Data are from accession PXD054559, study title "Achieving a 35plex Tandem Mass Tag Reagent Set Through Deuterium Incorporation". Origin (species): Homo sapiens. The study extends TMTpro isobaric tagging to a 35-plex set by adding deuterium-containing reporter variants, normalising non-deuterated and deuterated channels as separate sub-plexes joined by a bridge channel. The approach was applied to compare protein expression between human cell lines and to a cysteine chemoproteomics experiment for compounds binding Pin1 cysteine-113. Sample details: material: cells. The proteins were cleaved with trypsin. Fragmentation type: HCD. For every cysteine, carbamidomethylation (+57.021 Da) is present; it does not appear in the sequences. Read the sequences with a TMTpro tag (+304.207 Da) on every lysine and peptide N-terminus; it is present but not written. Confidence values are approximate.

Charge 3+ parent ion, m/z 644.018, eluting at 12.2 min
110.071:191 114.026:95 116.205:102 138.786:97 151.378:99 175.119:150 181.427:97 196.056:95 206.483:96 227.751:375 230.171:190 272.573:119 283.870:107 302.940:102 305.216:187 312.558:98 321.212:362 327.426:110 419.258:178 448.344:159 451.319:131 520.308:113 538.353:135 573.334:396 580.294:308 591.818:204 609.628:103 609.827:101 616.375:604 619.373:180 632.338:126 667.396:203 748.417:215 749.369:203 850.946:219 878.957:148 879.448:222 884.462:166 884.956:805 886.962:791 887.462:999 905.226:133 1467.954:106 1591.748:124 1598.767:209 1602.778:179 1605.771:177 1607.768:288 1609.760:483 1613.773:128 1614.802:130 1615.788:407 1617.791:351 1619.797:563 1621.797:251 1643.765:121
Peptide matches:
- NTVETEREESK: probable, 90%
Molecular formula: C68[13C]14H138N18[15N]4O30
Theoretical neutral mass: 1929.0300 Da
Intensity explained: 12%
Bonds covered: 7 of 10
Observed mass: 1929.032 Da
Peak annotations:
- b4, 748.417
- y7^2, 591.818
- y3, 667.396
- tag ion, 305.216
- b3, 619.373
- b1, 419.258
- y2, 538.353
- y1, 451.319
- b2, 520.308